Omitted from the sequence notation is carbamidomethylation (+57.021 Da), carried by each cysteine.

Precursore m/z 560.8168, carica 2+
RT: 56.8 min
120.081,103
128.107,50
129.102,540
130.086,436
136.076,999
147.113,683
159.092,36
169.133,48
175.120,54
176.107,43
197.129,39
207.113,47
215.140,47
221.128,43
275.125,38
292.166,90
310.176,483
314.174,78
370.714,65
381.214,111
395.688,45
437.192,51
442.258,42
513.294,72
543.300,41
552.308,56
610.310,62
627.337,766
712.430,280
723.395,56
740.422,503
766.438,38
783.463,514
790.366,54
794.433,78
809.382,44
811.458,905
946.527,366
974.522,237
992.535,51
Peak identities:
y1 +K: 147.113
y2 +Y: 310.176
y3 +A: 381.214
b3 +RVW: 442.258
b4 +A: 513.294
b5 +N: 627.337
b5++: 314.174
b6 +L: 740.422
b6++: 370.714
b7 +A: 811.458
b8 +Y: 974.522
y1-H2O: 129.102
y1-NH3: 130.086
y2-H2O: 292.166
b5-NH3: 610.310
b6-NH3: 723.395
b7-NH3: 794.433
a6: 712.430
a7: 783.463
a8: 946.527
prec-NH3++: 552.308
immonium Y: 136.076
immonium W: 159.092
ID: RVWANLAYK
Estimated probability: 99%
Modified residues: none | Elemental formula: C53H81N15O12 | Precursor mass error: +0.1 ppm | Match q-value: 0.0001 | Neutral mass: 1119.619 Da | Stretches of unproven order: R1-W3

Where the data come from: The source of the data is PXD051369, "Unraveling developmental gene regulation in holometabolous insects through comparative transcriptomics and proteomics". Taxonomy: Bombyx mori. Conditions of this sample: material: whole animal; time: egg, freshly laid (white); stage: egg. Enzymatic digestion was performed using trypsin. Fragmentation was carried out by HCD, with Orbitrap Exploris 480 as the instrument.